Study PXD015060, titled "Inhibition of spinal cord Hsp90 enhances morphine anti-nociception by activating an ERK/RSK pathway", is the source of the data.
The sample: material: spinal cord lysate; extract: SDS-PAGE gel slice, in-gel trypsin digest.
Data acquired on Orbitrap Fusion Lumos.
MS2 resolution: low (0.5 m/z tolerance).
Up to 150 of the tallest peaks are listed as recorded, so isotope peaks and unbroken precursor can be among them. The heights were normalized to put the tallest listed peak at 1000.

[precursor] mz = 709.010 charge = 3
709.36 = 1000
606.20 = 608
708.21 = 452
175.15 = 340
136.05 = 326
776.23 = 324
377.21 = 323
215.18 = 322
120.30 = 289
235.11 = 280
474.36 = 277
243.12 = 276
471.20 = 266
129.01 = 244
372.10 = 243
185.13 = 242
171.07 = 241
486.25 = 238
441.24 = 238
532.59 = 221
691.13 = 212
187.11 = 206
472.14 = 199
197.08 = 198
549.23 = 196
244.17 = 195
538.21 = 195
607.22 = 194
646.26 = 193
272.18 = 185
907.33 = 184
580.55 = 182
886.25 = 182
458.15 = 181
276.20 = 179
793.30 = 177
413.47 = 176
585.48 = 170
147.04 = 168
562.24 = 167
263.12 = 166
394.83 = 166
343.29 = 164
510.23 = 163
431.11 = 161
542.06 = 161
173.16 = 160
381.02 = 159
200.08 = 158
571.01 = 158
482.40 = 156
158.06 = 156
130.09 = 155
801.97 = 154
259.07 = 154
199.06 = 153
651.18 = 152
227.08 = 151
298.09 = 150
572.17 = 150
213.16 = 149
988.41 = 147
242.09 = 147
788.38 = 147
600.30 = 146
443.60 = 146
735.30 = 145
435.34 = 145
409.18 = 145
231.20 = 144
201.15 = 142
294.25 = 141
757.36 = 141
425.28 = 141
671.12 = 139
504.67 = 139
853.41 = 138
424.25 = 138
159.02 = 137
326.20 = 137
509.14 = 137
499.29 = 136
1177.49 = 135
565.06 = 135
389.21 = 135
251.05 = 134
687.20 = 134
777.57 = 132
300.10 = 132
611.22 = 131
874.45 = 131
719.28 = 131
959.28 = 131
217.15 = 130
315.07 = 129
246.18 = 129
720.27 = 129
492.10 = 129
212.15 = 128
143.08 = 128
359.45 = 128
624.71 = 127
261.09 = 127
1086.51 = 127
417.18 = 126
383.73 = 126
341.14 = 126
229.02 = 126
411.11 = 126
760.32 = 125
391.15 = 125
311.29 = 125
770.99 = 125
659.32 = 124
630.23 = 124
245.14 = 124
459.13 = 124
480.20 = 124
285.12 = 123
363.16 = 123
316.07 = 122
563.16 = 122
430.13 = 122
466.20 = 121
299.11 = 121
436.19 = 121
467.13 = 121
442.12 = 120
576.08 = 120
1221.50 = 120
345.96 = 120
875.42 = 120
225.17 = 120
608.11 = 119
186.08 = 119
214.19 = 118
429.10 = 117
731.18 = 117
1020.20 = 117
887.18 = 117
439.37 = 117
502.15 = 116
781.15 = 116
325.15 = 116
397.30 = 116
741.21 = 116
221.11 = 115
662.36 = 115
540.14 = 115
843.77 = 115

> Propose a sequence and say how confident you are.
{"ELFS(ph)PLHALNFGIGGDTTR": "confident"}

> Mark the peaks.
mz,ion
175.15,y1
276.20,y2
377.21,y3
549.23,y5
606.20,y6
719.28,y7
776.23,y8
243.12,b2
760.32,b13++
158.06,y1-NH3
259.07,y2-NH3
439.37,b8-H3PO4++
215.18,a2
607.22,y6 isotope

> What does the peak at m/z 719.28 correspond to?
At m/z 719.28: y7, corresponding to the last 7 residues (IGGDTTR), charge 1+.